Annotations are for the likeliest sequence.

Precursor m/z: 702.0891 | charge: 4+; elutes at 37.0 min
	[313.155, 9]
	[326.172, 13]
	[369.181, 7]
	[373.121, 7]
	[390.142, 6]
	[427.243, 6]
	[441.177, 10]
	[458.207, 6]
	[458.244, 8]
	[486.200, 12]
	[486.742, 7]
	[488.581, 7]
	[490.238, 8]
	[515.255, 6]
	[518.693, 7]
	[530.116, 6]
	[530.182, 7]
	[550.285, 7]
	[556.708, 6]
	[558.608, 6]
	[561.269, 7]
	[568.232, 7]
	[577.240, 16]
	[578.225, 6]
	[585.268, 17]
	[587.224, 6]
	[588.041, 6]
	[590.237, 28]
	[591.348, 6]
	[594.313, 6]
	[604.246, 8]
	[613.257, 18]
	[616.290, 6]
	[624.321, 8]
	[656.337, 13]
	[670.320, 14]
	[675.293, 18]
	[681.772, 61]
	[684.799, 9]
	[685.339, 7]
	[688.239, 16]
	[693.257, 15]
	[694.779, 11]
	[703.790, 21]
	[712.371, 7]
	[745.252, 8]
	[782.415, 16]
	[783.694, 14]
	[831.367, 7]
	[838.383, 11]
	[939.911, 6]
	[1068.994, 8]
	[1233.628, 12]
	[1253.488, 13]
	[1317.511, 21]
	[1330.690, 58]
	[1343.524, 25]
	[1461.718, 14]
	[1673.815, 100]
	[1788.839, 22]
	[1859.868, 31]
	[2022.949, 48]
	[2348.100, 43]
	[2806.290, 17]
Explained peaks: 591.348 -> y5+; 1233.628 -> y10+; 1330.690 -> y11+ +P; 1461.718 -> y12+ +M; 1673.815 -> y14+ +PD; 558.608 -> y14+++; 1788.839 -> y15+ +D; 1859.868 -> y16+ +A; 2022.949 -> y17+ +Y; 2348.100 -> y20+ +PDI; 458.244 -> b4+; 670.320 -> b6+ +PD; 326.172 -> PDI internal; 441.177 -> PDMP internal; 486.200 -> C[Carbamidomethyl]PDI internal
Match: VVVC[Carbamidomethyl]PDIYADPDMPHDAYRPTFVK
How sure: fairly high
Molecular formula: C127H189N31O37S2
Theoretical neutral mass: 2804.3302 Da
Share of listed intensity explained: 41%
Bond coverage: 10 of 23
Protein match: histidine kinase (CCNA_00665, A0A0H3C5B0)
Residues: 96-119
Measured neutral mass: 2804.327 Da

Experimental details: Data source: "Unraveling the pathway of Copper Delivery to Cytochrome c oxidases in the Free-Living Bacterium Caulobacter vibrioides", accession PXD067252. Source species: Caulobacter vibrioides NA1000. Conditions of this sample: strain: NA1000; material: whole cells. Digested with trypsin. Tandem mass spectra were obtained on timsTOF Pro.